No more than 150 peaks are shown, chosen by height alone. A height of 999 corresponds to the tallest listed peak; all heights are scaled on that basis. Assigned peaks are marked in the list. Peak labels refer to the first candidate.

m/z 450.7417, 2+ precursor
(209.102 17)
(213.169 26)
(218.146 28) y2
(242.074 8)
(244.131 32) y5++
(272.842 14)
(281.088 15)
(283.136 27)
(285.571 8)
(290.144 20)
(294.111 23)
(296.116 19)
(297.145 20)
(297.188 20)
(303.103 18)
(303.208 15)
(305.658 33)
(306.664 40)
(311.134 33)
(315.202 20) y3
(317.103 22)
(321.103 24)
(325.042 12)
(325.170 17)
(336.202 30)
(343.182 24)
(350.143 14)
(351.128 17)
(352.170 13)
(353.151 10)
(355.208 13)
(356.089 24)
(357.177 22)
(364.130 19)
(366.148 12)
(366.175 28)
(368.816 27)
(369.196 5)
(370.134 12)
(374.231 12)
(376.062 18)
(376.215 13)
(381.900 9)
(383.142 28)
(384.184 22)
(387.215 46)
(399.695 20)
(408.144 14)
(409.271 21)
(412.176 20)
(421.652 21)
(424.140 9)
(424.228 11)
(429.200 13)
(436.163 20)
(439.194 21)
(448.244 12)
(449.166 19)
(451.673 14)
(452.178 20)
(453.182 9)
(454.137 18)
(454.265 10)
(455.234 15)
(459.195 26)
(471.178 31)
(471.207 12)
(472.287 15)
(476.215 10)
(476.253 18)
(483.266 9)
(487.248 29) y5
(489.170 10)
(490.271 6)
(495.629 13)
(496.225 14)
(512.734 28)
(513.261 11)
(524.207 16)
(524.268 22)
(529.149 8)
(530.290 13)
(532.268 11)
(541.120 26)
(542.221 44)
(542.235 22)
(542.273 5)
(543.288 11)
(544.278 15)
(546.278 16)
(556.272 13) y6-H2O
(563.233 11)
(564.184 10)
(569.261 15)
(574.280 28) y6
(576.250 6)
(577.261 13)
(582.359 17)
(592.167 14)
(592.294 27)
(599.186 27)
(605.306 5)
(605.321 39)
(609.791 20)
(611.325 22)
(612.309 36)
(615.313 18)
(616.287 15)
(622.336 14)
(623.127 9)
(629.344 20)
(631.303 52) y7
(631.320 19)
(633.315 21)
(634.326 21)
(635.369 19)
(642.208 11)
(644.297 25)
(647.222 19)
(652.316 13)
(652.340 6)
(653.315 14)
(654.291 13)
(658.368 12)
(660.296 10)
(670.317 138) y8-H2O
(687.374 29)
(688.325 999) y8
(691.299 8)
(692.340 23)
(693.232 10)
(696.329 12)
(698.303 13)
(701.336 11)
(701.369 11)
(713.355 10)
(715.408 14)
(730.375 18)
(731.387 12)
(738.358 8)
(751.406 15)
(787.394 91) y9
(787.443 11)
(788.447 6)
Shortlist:
1. LVGGSDGPAK | very strong, 99%
Chemical formula: C38H65N11O14
Precursor error: -2.7 ppm
Cleavages seen: 7 of 9
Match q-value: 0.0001
Order taken from the database: D6-G7, A9-K10

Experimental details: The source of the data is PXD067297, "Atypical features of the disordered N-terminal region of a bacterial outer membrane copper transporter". The biological source of the sample is Caulobacter vibrioides NA1000. Conditions of this sample: strain: NA1000; medium: PYE. Digestion protease: trypsin. What were the spectra measured on? timsTOF Pro.